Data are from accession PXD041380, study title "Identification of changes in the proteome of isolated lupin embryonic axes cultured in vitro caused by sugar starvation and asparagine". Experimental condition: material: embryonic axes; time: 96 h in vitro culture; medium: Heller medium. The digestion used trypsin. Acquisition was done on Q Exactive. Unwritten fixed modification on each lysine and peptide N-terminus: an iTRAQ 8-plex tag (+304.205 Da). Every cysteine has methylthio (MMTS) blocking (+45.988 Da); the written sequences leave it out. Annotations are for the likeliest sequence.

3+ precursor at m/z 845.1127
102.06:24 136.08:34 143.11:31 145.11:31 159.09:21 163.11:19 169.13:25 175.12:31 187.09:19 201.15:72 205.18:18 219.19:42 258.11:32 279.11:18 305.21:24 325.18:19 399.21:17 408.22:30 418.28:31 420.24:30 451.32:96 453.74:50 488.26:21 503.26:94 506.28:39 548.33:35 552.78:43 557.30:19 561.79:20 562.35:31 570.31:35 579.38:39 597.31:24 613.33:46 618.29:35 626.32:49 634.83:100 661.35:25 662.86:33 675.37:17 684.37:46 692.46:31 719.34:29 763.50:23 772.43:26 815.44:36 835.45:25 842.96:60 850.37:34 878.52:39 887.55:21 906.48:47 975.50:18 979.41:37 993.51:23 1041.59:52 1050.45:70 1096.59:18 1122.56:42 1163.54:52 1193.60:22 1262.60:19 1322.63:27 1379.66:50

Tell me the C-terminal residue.
Lysine (K).

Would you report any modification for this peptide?
No modification to report.

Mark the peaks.
136.08: imm. Y
305.21: cleaved tag
451.32: y1
562.35: y2-H2O
835.45: b5
878.52: y5
906.48: b6
975.50: b7-H2O
993.51: b7
1041.59: y6
1122.56: b8
1193.60: b9
1322.63: b10
1379.66: b11

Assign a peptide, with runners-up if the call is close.
TIDSNASEAEGIYNALEK
P(correct): 90%
Alternative assignments: TIDSNASEAEGIYNALQK selected as M+1 [10%]

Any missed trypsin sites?
No, none.

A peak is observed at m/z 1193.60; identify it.
m/z 1193.60 is due to b9, that is, the first 9 residues (TIDSNASEA), charge 1+.